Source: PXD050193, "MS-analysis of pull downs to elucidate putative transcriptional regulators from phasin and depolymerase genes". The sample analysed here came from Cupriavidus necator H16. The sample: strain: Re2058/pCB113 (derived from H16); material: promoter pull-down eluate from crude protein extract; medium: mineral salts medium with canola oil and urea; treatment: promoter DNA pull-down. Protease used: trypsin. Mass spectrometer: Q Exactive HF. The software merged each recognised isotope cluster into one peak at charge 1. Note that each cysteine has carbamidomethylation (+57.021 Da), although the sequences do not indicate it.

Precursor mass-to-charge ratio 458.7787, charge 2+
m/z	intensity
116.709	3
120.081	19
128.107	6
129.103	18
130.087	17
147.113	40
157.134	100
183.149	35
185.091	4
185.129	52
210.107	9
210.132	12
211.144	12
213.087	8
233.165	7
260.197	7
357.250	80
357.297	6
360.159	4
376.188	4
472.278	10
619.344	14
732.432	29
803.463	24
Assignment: LALFDPIK
Match confidence: almost certain
Calculated monoisotopic mass: 915.5430 Da | Error: -0.1 ppm | Share of listed intensity explained: 91% | Bonds covered: 7 of 7 | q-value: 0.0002 | Protein match: AbrB/MazE/SpoVT family DNA-binding domain-containing protein (pemI, Q7WWW2) | Location: 61-68 | Observed mass: 915.543 Da | Order not fixed by the main ion series: none
Labelled peaks:
m/z 120.081: F immonium
m/z 129.103: y(1)-H2O
m/z 130.087: y(1)-NH3
m/z 147.113: y(1)
m/z 157.134: a(2)
m/z 183.149: int PI-CO
m/z 185.091: int DP-CO
m/z 185.129: b(2)
m/z 211.144: int PI
m/z 213.087: int DP
m/z 260.197: y(2)
m/z 357.250: y(3)
m/z 376.188: int LFD
m/z 472.278: y(4)
m/z 619.344: y(5)
m/z 732.432: y(6)
m/z 803.463: y(7)